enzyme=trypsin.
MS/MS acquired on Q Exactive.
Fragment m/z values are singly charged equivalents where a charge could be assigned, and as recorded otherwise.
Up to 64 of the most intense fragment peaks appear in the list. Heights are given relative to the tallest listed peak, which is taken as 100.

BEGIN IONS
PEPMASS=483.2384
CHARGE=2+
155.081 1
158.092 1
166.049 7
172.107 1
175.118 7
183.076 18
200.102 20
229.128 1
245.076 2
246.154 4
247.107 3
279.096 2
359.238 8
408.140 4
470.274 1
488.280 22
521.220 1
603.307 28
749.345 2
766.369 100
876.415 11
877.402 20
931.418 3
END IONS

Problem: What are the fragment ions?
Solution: y_1 +R at 175.118, y_2 +A at 246.154, y_3 +L at 359.238, y_4 +E at 488.280, y_5 +D at 603.307, y_6 +Y at 766.369, b_2 +AQ at 200.102, y_1-NH3 at 158.092, y_2-NH3 at 229.128, y_4-H2O at 470.274, y_6-NH3 at 749.345, y_7-H2O at 876.415, y_7-NH3 at 877.402, b_2-NH3 at 183.076, a_2 at 172.107, int DE at 245.076, int YD at 279.096, int YDE at 408.140, int YDEL at 521.220

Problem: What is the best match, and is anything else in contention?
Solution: AQYDELAR (prob. 0.99)